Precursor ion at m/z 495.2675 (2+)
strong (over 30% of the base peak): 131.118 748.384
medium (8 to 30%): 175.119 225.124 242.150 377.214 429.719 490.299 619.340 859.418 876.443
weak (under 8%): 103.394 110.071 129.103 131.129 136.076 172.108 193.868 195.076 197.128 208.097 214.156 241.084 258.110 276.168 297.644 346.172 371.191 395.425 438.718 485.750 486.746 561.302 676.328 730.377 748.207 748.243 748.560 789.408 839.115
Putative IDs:
1. LQEEITTR 99%
Chemical formula: C41H72N12O16 | Mass error: +1.5 ppm | Matched intensity: 73% | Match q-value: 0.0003 | Protein's organism: Ramazzottius varieornatus | Residues whose order the peaks leave open: none
Peak identities: y1 = 175.119, a2 = 214.156, b2-NH3 = 225.124, b2 = 242.150, internal QE = 258.110, y2 = 276.168, b3 = 371.191, y3 = 377.214, y7-H2O^2 = 429.719, y4 = 490.299, y5 = 619.340, y6-H2O = 730.377, y6 = 748.384, y7-NH3 = 859.418, y7 = 876.443

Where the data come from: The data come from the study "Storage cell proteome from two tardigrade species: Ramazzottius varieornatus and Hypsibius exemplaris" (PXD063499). The study covers Ramazzottius varieornatus and Hypsibius exemplaris. Two tardigrade species with different desiccation tolerance were compared by proteomics of their isolated storage cells, aiming to identify protein differences that could explain the tolerance disparity. Storage cells were isolated from starved adult animals of each species. Sample conditions: material: storage cells; treatment: starved 48 h. The peptides result from digestion with trypsin. Note that the data were acquired on Orbitrap Exploris 480 with HCD fragmentation.